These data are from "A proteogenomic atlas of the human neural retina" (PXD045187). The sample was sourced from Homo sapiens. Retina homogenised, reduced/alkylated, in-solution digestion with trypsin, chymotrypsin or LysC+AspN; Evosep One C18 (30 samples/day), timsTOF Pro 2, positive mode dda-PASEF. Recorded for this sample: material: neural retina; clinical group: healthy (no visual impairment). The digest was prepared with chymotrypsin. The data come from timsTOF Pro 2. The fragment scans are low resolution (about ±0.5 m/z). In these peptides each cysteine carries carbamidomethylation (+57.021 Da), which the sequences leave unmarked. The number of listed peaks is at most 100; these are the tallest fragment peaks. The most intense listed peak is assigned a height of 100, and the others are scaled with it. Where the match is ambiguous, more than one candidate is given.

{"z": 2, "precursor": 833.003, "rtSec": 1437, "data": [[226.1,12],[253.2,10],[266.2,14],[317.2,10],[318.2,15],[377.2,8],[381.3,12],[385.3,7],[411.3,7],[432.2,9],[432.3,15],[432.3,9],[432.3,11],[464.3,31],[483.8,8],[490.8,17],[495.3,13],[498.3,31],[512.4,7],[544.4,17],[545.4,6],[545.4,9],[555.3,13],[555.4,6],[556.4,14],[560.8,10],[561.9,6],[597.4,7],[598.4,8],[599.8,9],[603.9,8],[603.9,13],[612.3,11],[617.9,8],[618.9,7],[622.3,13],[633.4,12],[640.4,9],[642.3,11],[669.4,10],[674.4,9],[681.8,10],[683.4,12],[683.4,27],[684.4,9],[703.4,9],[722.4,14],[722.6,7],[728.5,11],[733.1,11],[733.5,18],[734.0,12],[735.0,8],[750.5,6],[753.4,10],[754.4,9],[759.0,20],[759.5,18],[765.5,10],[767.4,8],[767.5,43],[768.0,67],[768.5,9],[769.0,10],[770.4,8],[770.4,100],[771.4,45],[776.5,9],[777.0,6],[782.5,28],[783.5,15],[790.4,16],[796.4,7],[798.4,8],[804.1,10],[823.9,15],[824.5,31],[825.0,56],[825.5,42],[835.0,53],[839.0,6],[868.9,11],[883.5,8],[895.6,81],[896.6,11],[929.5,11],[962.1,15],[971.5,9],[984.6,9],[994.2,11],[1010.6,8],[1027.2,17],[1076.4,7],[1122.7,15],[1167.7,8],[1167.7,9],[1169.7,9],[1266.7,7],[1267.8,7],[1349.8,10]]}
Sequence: GAAKAVGKVIPELNGKL [almost certain]
Mods: none | Explained intensity: 35% | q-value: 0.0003 | From protein: Glyceraldehyde-3-phosphate dehydrogenase (GAPDH, P04406) | Residues: 212-228 | Order taken from the database: G1-A3, P11-E12, L13-N14, G15-K16
Explained peaks:
y7: 770.4
b10: 895.6
y7+i: 771.4
b16^2: 767.5
b6: 498.3
b9: 782.5
b8: 683.4
y14^2: 733.5
y5: 544.4
b9+i: 783.5
prec-18^2: 823.9
b7: 555.3
b5-18: 381.3
b10+i: 896.6
b9-17: 765.5
y13^2: 669.4
y3: 317.2
y7-17: 753.4
b8+i: 684.4
y11: 1167.7
y8: 883.5
y12: 1266.7
y5+i: 545.4